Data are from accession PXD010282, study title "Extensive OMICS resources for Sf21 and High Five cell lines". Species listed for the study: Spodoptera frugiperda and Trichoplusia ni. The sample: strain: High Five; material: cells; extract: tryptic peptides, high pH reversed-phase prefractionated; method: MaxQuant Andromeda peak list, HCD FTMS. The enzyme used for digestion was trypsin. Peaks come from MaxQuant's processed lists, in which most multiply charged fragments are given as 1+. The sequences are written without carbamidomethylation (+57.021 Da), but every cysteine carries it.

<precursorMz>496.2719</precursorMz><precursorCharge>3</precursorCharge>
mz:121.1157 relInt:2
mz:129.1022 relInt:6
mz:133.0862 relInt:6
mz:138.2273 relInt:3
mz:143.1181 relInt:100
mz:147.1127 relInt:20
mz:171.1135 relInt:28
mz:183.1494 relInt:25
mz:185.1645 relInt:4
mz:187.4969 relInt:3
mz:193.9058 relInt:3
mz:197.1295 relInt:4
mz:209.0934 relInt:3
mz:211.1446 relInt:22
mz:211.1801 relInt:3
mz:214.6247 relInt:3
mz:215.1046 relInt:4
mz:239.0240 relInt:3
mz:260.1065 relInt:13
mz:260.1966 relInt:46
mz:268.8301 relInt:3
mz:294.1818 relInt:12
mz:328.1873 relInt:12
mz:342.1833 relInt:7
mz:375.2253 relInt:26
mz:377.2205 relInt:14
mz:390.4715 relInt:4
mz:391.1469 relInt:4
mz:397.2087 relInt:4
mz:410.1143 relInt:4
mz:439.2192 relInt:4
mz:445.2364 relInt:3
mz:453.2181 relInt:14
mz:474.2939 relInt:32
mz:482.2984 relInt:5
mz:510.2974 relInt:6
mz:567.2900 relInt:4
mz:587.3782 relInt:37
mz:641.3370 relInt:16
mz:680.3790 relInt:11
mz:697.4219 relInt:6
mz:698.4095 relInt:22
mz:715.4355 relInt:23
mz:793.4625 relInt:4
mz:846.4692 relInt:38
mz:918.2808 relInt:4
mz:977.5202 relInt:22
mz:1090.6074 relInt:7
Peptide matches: {"GIEPLMMQIVDLK": "99%"}
PTMs: none; Chemical formula: C66H115N15O19S2; Precursor mass error: +0.2 ppm; Bond coverage: 10 of 12; Source protein: Unconventional myosin-Va isoform X1 (LOC113499869, A0A7E5W6V9); Taxon: Trichoplusia ni; Precursor neutral mass: 1485.794 Da; Order not fixed by the main ion series: G1-I2, E3-P4
Labelled peaks:
y1 147.1127
y2 260.1966
y3 375.2253
y4 474.2939
y5 587.3782
y6 715.4355
y7 846.4692
y8 977.5202
y9 1090.6074
b2 171.1135
b4 397.2087
b5 510.2974
b6 641.3370
y1-18 129.1022
y6-18 697.4219
y6-17 698.4095
a2 143.1181
a5 482.2984
internal PL-28 183.1494
internal PL 211.1446
internal VD 215.1046
internal MQ 260.1065
internal IVD 328.1873
internal PLM 342.1833
internal MMQ 391.1469